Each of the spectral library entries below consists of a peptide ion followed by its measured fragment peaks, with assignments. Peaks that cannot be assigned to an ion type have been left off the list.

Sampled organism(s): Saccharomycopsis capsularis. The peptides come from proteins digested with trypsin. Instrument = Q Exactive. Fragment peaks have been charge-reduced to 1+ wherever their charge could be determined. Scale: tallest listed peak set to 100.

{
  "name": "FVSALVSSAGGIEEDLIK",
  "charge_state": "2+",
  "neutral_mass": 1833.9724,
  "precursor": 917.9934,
  "peakList": [[120.081, 100, "immonium F"], [129.102, 18, "y1-H2O"], [130.086, 14, "y1-NH3"], [147.112, 23, "y1"], [159.076, 13, "int(SA)"], [185.128, 13, "int(AL)"], [185.165, 12, "int(LV-CO)"], [213.159, 12, "int(LV)"], [219.149, 74, "a2"], [240.133, 16, "int(VSA-H2O)"], [247.144, 55, "b2"], [254.149, 15, "int(SAL-H2O)"], [258.143, 13, "int(VSA)"], [260.196, 11, "y2"], [272.159, 75, "int(SAL)"], [316.165, 41, "b3-H2O"], [334.175, 27, "b3"], [371.228, 32, "int(VSAL)"], [373.280, 11, "y3"], [387.201, 59, "b4-H2O"], [405.212, 28, "b4"], [488.307, 15, "y4"], [490.301, 26, "a5"], [500.285, 24, "b5-H2O"], [518.295, 42, "b5"], [746.389, 18, "y6"], [973.516, 48, "y9"], [1044.552, 27, "y10"], [1131.584, 29, "y11"], [1317.690, 22, "y13"]]
}
Probability: 0.99